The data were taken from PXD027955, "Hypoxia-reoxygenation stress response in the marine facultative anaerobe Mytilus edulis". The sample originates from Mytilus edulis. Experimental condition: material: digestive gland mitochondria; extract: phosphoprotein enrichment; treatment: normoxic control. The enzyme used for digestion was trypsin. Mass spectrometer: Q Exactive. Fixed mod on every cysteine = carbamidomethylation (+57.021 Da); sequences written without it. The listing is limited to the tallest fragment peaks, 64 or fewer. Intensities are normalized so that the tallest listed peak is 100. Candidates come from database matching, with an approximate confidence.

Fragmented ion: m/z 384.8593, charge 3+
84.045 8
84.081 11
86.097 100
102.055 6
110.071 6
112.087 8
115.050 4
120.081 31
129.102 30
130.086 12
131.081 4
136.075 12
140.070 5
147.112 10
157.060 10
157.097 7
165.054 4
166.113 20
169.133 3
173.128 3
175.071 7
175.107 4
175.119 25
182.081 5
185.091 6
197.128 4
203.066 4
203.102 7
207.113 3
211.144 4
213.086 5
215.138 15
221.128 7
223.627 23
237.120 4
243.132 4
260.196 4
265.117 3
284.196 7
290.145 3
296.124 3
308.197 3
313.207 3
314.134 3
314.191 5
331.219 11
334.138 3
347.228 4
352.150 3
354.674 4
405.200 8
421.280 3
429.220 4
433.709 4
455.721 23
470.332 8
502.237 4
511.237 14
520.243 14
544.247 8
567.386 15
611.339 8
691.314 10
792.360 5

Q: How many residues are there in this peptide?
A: It has 9 residues.

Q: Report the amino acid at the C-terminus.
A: Arginine, written R.

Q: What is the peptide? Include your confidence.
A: IETTFDDRR
Conf.: 99%

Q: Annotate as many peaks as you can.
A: [(175.119, "y1"), (331.219, "y2"), (166.113, "y2^2+"), (223.627, "y3^2+"), (354.674, "y5^2+"), (405.200, "y6^2+"), (455.721, "y7^2+"), (520.243, "y8^2+"), (243.132, "b2"), (313.207, "y2-H2O"), (314.191, "y2-NH3"), (429.220, "y3-NH3"), (544.247, "y4-NH3"), (691.314, "y5-NH3"), (792.360, "y6-NH3"), (511.237, "y8-H2O^2+"), (215.138, "a2"), (175.107, "int TT-CO"), (185.091, "int TT-H2O"), (203.102, "int TT"), (84.045, "imm. E-H2O"), (86.097, "imm. L/I"), (102.055, "imm. E"), (112.087, "imm. R-NH3"), (120.081, "imm. F")]

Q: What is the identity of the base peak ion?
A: m/z 86.097 is imm. L/I: the immonium ion of leucine or isoleucine.

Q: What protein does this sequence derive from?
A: Uncharacterized protein (MEDL_53977, A0A8S3UH89), residues 337 to 345 (not unique: other genes encoding it, 1).

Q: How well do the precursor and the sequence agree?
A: -0.9 ppm, based on a calculated m/z of 384.8596.